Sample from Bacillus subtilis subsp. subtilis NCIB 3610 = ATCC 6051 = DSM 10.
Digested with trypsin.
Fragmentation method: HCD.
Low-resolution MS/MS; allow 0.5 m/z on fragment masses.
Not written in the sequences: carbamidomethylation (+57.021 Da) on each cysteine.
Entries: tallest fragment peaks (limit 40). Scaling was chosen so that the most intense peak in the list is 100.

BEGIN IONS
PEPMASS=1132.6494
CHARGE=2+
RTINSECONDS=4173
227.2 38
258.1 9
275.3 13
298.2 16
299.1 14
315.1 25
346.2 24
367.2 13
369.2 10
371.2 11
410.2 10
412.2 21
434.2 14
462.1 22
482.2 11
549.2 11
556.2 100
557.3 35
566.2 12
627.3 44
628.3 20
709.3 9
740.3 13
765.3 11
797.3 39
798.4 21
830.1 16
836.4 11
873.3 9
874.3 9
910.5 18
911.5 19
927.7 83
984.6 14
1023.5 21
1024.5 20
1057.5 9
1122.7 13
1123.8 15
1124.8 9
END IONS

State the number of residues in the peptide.
The peptide is 22 residues long.

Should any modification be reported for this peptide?
No, nothing to report.

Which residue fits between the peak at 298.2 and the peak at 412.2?
The step is 114.0; asparagine (N) has residue mass 114.0 and matches it.

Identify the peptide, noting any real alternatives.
{"LIANPGCFPTAVLLGLAPLAQK": "99%"}

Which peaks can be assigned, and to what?
- 275.3: y2
- 346.2: y3
- 556.2: y5
- 627.3: y6
- 740.3: y7
- 797.3: y8
- 910.5: y9
- 1023.5: y10
- 1122.7: y11
- 227.2: b2
- 298.2: b3
- 412.2: b4
- 566.2: b6
- 873.3: b8
- 258.1: y2-NH3
- 549.2: b6-NH3
- 709.3: b7-NH3
- 1123.8: p-H2O++
- 557.3: y5 isotope
- 628.3: y6 isotope
- 798.4: y8 isotope

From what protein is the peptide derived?
N-acetyl-gamma-glutamyl-phosphate reductase (argC, P23715), residues 143 to 164.